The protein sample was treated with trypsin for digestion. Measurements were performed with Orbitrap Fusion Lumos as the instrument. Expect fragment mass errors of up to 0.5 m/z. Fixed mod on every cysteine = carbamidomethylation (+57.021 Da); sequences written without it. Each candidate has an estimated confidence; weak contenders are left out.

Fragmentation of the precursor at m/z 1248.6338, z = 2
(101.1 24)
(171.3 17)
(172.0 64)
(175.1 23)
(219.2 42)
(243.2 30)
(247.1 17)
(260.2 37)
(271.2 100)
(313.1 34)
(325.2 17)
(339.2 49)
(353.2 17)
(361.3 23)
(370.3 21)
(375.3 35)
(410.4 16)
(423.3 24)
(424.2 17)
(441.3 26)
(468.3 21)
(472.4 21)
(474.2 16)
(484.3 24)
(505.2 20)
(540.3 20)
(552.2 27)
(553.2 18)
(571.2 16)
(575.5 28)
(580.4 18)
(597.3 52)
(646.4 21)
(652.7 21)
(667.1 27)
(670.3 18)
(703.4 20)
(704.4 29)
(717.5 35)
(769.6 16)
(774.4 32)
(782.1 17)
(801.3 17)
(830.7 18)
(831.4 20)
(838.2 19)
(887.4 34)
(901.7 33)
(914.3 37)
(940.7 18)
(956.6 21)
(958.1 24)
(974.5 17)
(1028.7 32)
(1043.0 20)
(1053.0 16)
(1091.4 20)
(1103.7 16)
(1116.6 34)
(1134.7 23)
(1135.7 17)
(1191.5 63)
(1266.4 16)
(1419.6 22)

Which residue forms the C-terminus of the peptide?
Residue: arginine (R).

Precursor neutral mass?
In daltons, 2495.253, from (m/z − 1.00728) × 2.

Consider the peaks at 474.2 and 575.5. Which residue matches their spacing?
That is a gap of 101.3, so it matches threonine (T) (residue mass 101.0).

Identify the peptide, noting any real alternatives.
FVQPNTQVYDLGCSLGAATLSVR
Chance of being right: 99%

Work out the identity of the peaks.
1191.5  y12
219.2  a2
914.3  b8
717.5  y7
375.3  b3
887.4  y9
774.4  y8
575.5  y5
361.3  y3
1134.7  y11
175.1  y1
1419.6  y14
646.4  y6
472.4  b4
670.3  b6-NH3
247.1  b2
1135.7  y11 M+1
974.5  y10
474.2  y4

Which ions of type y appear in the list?
y1, y3, y4, y5, y6, y7, y8, y9, y10, y11, y12 and y14.